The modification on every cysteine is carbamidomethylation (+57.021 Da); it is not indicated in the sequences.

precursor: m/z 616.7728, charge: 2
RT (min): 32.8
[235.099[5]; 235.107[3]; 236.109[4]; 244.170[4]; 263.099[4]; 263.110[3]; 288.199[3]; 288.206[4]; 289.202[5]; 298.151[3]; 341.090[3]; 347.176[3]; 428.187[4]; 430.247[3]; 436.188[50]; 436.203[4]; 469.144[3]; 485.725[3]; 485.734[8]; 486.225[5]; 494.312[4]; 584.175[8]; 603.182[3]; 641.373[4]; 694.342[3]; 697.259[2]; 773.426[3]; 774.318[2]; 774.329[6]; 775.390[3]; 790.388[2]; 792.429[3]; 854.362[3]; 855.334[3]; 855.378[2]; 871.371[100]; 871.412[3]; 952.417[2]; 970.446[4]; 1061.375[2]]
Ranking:
- DFVPY[Phospho]QDIR (prob. 0.99)
Formula: C53H78N13O19P
Mass error: +2.9 ppm
Protein: Peptidyl-prolyl cis-trans isomerase-like 4 (PPIL4, Q8WUA2)
Location: 147-155
Protein's organism: Homo sapiens
Peak annotations:
ion	m/z
a2	235.107
b2	263.099
y2	288.206
internal-PY[Phospho]	341.090
y6++	436.188
y7++	485.725
internal-PY[Phospho]QD	584.175
internal-PY[Phospho]QDI	697.259
y5	774.318
y6	871.371
y7-H2O	952.417
y7	970.446

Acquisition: The sample is from Homo sapiens. Conditions of this sample: strain: HEK293T; material: cell lysate; extract: TiO2 phosphopeptide enrichment. Protein cleavage by trypsin.